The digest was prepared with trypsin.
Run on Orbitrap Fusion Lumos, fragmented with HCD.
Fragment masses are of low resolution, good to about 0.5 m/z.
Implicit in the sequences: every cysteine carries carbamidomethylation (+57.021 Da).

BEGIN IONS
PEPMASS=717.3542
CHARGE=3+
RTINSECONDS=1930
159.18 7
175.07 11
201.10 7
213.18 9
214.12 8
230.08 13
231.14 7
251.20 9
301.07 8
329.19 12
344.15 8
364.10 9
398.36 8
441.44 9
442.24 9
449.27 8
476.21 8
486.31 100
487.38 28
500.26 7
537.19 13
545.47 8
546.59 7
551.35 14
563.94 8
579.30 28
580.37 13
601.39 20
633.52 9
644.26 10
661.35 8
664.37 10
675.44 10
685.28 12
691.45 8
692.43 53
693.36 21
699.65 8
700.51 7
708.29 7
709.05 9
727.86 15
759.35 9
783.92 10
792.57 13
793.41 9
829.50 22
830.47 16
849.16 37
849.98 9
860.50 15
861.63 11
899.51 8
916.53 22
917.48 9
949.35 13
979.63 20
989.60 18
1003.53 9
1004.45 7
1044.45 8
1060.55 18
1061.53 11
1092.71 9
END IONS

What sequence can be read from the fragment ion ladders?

The precursor appears at m/z 717.3542 with charge 3+; its neutral mass is 2149.041 Da.

y ladder, starting at 19.018 for water plus a proton, read from the C-terminus:
y1 175.07: +156.05 = R
y ion 486.31: +311.24 = a gap, left open
y ion 601.39: +115.08 = D
y ion 829.50: +228.11 = possibly D + L/I, or E + V, or M + P, or N + N
y ion 916.53: +87.03 = S
y ion 1003.53: +87.00 = S
y ion 1060.55: +57.02 = G
Spacing between the final y ion and MH+: 1089.50 = a gap, left open

b ions read from the N-terminal end; the starting point is a proton (1.007):
b2 230.08: +229.07 = possibly D + N, or K/Q + T
b3 329.19: +99.11 = V
b4 442.24: +113.05 = L/I
b5 579.30: +137.06 = H
b6 692.43: +113.13 = L/I
b8 860.50: +168.07 = possibly A + P
b9 989.60: +129.10 = E

Given the precursor mass, the b ion at 989.60 and the y ion at 1060.55 break bonds that are 100.91 apart: T

Reading, N- to C-terminus: [gap 229.07]VLHL[gap 168.07]ETGSS[gap 228.11]D[gap 311.24]R (unresolved stretches are given as masses). Any L could be I.

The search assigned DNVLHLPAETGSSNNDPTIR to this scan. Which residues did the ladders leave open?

The gap of 229.07 is DN, calculated 229.070.
The gap of 168.07 is PA, calculated 168.090.
The gap of 228.11 is NN, calculated 228.086.
The gap of 311.24 is PTI, calculated 311.185.
Total: 2149.040 Da calculated, 2149.041 Da from the precursor.

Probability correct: 99%
Peak labels: 486.31 -> y4 | 692.43 -> b6 | 487.38 -> y4 M+1 | 579.30 -> b5 | 916.53 -> y8 | 829.50 -> y7 | 693.36 -> b6 M+1 | 601.39 -> y5 | 979.63 -> b19-H2O^2 | 1060.55 -> y10 | 989.60 -> b9 | 860.50 -> b8 | 551.35 -> a5 | 230.08 -> b2 | 580.37 -> b5 M+1 | 329.19 -> b3 | 1061.53 -> y10 M+1 | 175.07 -> y1 | 664.37 -> a6 | 675.44 -> b6-NH3 | 1003.53 -> y9 | 442.24 -> b4 | 917.48 -> y8 M+1 | 899.51 -> y8-NH3 | 661.35 -> b13^2 | 1004.45 -> y9 M+1